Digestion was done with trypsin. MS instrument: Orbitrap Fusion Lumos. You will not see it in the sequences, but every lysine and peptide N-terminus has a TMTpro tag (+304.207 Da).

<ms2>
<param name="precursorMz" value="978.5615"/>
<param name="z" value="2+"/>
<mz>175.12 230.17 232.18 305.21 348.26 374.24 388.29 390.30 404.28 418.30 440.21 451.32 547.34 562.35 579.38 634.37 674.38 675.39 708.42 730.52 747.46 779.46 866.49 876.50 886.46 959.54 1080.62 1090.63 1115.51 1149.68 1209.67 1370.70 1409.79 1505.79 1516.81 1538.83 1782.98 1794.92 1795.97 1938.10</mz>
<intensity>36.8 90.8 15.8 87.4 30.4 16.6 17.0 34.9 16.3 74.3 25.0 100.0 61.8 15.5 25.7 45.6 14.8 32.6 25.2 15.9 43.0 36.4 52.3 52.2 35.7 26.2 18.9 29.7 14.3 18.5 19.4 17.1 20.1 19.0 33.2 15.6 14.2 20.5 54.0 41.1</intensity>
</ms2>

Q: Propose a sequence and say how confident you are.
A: LESLETLSAEQK, probability 99%

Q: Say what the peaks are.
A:
305.21	whole tag
390.30	a1+
418.30	b1+
451.32	y1+
547.34	b2+
562.35	y2-NH3+
579.38	y2+
634.37	b3+
708.42	y3+
747.46	b4+
779.46	y4+
866.49	y5+
876.50	b5+
959.54	b6-H2O+
1080.62	y7+
1090.63	b7+
1209.67	y8+
1409.79	y10+
1505.79	b11+
1538.83	y11+

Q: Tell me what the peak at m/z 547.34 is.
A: The peak at m/z 547.34 is b2+: the first 2 residues (LE), charge 1+.

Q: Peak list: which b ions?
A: b1, b2, b3, b4, b5, b7 and b11.

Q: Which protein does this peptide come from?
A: WD repeat-containing protein 35 (Wdr35, Q8BND3), residues 1091 to 1102.